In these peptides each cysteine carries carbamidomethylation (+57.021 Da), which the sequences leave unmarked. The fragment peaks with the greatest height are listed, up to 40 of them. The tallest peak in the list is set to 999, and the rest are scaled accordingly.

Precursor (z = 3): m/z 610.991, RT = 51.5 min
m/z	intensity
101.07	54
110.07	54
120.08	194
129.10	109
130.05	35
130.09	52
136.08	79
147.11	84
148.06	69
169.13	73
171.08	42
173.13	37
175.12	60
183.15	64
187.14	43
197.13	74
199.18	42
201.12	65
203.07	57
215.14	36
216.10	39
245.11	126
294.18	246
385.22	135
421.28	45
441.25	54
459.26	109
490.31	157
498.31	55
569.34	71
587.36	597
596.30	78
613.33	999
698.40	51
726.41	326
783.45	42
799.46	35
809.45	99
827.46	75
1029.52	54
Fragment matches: y1+ +K = 147.11, y2+ +F = 294.18, y3++ +V = 197.13, y4+ +P = 490.31, y5+ +P = 587.36, b3+ +RLD = 385.22, b5+ +LD = 613.33, b6+ +L = 726.41, b7+ +T = 827.46, b9+ +SD = 1029.52, y1-H2O+ = 129.10, y1-NH3+ = 130.09, b5-NH3+ = 596.30, b7-H2O+ = 809.45, a7+ = 799.46, LT-CO internal = 187.14, SD internal = 203.07, LT internal = 215.14, SQ internal = 216.10, PPVF internal = 441.25, immonium Q = 101.07, immonium F = 120.08
Proposed peptide: RLDLDLTSDSQPPVFK
Confidence: very high
Also possible: n/a
Molecular formula: C81H131N21O27; Calculated monoisotopic mass: 1829.9523 Da; Cleavages seen: 10 of 15; Taxon: Mus musculus; Stretches of unproven order: R1-D3, L4-D5, S8-D9, S10-Q11

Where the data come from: The specimen is from Mus musculus. Enzyme used for proteolysis: trypsin. The peptides were measured on Q Exactive HF.